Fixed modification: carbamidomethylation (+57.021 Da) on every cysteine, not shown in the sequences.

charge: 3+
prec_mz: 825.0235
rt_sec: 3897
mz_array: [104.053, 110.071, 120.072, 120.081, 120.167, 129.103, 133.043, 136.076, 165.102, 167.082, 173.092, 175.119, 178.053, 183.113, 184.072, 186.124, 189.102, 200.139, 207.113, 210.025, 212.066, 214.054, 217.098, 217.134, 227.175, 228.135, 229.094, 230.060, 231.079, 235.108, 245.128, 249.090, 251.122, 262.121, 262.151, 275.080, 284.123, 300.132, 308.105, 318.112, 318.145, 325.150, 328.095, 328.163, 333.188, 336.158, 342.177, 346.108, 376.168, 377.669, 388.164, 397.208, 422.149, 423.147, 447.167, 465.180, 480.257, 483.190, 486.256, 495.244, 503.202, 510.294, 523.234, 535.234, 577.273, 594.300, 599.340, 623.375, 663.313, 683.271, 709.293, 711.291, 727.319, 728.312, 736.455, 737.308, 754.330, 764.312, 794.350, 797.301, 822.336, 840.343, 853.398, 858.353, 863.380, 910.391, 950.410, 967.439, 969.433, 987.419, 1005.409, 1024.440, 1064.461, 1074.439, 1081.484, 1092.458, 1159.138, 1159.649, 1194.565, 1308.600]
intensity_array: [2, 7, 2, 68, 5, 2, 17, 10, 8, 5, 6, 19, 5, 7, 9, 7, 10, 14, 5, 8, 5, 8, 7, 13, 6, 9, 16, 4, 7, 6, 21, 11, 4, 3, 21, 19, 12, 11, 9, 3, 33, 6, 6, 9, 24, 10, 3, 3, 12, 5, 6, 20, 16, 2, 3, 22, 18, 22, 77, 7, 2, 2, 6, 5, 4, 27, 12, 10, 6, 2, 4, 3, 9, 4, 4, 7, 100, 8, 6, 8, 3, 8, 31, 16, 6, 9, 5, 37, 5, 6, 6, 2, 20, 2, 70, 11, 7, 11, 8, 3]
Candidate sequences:
#1 FSTM(+15.99)PFMFCNINNVCNFASR	almost certain
Modifications: oxidation on M4
Intensity explained: 66%
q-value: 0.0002
From protein: Collagen IV NC1 domain-containing protein (COL4A5, A0ABI7XRG3)
Position in protein: 1519-1538
Organism: Felis catus
Order not shown by the fragments: F1-S2, P5-M7, F8-C9
Peak assignments: y6 at 754.330 | y9 at 1081.484 | imm(F) at 120.081 | y8 at 967.439 | b3-18 at 318.145 | y7 at 853.398 | y5 at 594.300 | y3 at 333.188 | b4-18 at 465.180 | b4 at 483.190 | y2 at 262.151 | y2-17 at 245.128 | y9-17 at 1064.461 | CN internal at 275.080 | y1 at 175.119 | y4 at 480.257 | imm(C(cam)) at 133.043 | NN internal at 229.094 | b7 at 858.353 | FCN internal at 422.149 | NI-28 internal at 200.139 | PFM internal at 376.168 | TM(+15.99) internal at 249.090 | b3 at 336.158 | FC internal at 308.105 | NI internal at 228.135 | NNV internal at 328.163 | y10 at 1194.565 | b7-18 at 840.343 | y6-17 at 737.308 | b2-18 at 217.098 | TM(+15.99)-18 internal at 231.079 | b8-18 at 987.419 | b2 at 235.108 | b6-64 at 663.313 | PFMF internal at 523.234 | b7-64 at 794.350 | CNI internal at 388.164 | a2 at 207.113 | y8-17 at 950.410 | FCNI internal at 535.234 | y6^2+ at 377.669 | y5-17 at 577.273 | NF internal at 262.121 | y11 at 1308.600 | NIN internal at 342.177 | imm(M) at 104.053 | PFMFC internal at 683.271

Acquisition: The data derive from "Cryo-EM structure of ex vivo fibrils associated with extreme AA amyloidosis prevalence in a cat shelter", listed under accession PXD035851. Source organism: Felis catus. Digestion of the proteins employed trypsin. Fragment spectra were generated by HCD and measured on Q Exactive.